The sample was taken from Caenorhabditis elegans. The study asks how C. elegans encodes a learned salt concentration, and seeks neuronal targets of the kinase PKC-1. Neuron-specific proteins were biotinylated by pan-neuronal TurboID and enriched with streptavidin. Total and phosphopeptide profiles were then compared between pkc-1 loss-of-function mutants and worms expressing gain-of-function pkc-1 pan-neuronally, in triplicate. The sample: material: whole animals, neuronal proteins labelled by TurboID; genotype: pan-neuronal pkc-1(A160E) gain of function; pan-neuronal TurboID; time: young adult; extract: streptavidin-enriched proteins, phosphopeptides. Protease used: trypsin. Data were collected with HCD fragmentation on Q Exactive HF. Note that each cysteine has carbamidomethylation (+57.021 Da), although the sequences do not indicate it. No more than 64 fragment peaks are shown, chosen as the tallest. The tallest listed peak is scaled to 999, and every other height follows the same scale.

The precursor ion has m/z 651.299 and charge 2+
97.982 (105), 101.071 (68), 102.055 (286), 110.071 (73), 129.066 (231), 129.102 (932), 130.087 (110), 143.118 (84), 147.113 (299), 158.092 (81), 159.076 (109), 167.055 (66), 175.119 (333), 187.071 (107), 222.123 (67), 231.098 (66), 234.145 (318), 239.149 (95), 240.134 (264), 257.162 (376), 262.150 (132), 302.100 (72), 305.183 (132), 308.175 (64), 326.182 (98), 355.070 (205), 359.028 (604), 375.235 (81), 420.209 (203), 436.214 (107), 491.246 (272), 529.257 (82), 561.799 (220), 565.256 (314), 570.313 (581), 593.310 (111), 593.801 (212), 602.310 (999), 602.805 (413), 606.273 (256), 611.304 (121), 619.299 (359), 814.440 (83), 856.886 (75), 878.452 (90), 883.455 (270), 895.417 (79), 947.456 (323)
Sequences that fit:
1) KQS(+79.97)QEM(+15.99)VLSR, probability 99%
Modifications: phosphorylation on S3 and oxidation on M6 | Chemical formula: C49H89N16O21PS | Matched intensity: 34% | Backbone bonds with an ion: 4 of 9 | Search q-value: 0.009 | Neutral mass: 1300.583 Da | Stretches of unproven order: K1-Q2, S3-V7
Fragment annotation: 175.119 [y1], 262.150 [y2], 375.235 [y3], 257.162 [b2], 158.092 [y1-17], 814.440 [y7-64], 947.456 [y8-98], 239.149 [b2-18], 240.134 [b2-17], 326.182 [b3-98], 602.310 [precursor-98^2], 619.299 [precursor-64^2], 101.071 [imm. Q], 102.055 [imm. E]